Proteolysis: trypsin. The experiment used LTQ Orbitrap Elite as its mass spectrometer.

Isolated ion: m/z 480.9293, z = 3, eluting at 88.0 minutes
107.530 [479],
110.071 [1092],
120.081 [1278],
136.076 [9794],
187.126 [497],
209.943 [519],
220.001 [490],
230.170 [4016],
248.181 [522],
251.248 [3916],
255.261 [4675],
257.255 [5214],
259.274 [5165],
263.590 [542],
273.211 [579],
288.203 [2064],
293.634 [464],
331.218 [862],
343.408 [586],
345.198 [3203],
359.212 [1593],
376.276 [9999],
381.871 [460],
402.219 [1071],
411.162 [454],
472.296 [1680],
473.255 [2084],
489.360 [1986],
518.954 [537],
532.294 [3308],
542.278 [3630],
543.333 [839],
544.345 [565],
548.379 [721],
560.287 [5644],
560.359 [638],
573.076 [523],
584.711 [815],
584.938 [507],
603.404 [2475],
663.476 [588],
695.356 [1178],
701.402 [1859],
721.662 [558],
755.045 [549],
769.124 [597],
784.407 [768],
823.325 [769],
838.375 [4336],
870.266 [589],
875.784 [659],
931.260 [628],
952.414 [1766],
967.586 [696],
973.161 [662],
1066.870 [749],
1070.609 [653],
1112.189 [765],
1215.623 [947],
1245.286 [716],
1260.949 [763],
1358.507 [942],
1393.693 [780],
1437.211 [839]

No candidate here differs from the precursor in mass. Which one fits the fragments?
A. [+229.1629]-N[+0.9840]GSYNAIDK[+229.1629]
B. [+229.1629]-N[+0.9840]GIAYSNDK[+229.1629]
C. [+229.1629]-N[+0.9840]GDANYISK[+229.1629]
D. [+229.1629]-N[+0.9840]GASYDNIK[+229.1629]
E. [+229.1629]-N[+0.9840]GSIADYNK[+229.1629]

Candidate D. b and y ions with a match: 3 for A, 3 for B, 3 for C, 9 for D and 3 for E.

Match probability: 0.99
Explained peaks: 136.076 [imm(Y)] | 230.170 [cleaved tag] | 345.198 [b(1)] | 376.276 [y(1)] | 402.219 [b(2)] | 473.255 [b(3)] | 489.360 [y(2)] | 532.294 [a(4)] | 542.278 [b(4)-H2O] | 560.287 [b(4)] | 603.404 [y(3)] | 701.402 [y(4)-NH3] | 838.375 [b(6)] | 952.414 [b(7)]